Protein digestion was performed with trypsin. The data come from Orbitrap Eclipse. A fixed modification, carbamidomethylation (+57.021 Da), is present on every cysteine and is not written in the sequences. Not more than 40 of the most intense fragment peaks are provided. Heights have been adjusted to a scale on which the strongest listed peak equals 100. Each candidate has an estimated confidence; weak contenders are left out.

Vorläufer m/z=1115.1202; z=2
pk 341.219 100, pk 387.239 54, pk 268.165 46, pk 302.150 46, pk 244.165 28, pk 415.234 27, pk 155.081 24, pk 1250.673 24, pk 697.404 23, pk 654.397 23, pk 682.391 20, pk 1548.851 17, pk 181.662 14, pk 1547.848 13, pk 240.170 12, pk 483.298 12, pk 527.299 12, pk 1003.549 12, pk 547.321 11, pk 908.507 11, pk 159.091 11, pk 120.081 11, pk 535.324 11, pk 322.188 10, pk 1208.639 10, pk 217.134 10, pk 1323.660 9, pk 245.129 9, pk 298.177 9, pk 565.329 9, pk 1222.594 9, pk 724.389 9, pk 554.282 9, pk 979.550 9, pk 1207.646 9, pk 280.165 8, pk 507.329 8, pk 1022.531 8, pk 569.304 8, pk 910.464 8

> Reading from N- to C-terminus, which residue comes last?
Lysine (K)

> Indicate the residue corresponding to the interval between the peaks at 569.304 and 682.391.
Spacing 113.087 -> leucine or isoleucine (L/I), residue mass 113.084.

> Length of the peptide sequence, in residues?
It contains 21 residues.

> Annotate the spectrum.
y2+ +PK at 244.165 | y3+ +P at 341.219 | y4+ +W at 527.299 | y6+ +GL at 697.404 | y11+ at 1250.673 | y14+ +PSL at 1547.848 | b2+ +FP at 245.129 | b3+ +G at 302.150 | b4+ +L at 415.234 | b6+ +PG at 569.304 | b7+ +L at 682.391 | a2+ at 217.134 | a4+ at 387.239 | a7+ at 654.397 | PG internal at 155.081 | PGL internal at 268.165 | LPS-H2O internal at 280.165 | LPS internal at 298.177 | PGLPGL internal at 535.324 | PDIID internal at 554.282 | F immonium at 120.081 | W immonium at 159.091 | y14+ 13C at 1548.851

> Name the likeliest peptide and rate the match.
1) FPGLPGLPSLPDIIDGLWPPK, probability 99%

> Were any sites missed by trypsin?
It has none.

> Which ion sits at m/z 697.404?
Assignment for m/z 697.404: y6+, i.e. the last 6 residues (GLWPPK), charge 1+.